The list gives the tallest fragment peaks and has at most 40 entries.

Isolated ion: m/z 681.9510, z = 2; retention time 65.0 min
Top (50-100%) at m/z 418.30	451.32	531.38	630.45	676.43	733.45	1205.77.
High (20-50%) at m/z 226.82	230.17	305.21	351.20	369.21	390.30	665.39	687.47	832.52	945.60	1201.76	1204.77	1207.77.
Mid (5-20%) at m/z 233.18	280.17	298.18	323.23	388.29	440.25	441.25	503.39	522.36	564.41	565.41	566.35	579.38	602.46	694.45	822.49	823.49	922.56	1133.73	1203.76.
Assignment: [TMTpro]-LIVGPGAK[TMTpro], probability 0.99
Modified residues: a TMTpro tag on the N-terminus and a TMTpro tag on K8; Formula: C51[13C]14H113N11[15N]4O15; Intensity explained: 59%; Backbone bonds with an ion: 7 of 7; Observed mass: 1361.887 Da; Residues the ladder does not order: none
Annotated peaks: 451.32: y1; 522.36: y2; 579.38: y3; 676.43: y4; 733.45: y5; 832.52: y6; 945.60: y7; 418.30: b1; 531.38: b2; 630.45: b3; 687.47: b4; 390.30: a1; 503.39: a2; 602.46: a3; 305.21: tag ion

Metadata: The proteins were cleaved with trypsin. The instrument used was Orbitrap Fusion Lumos.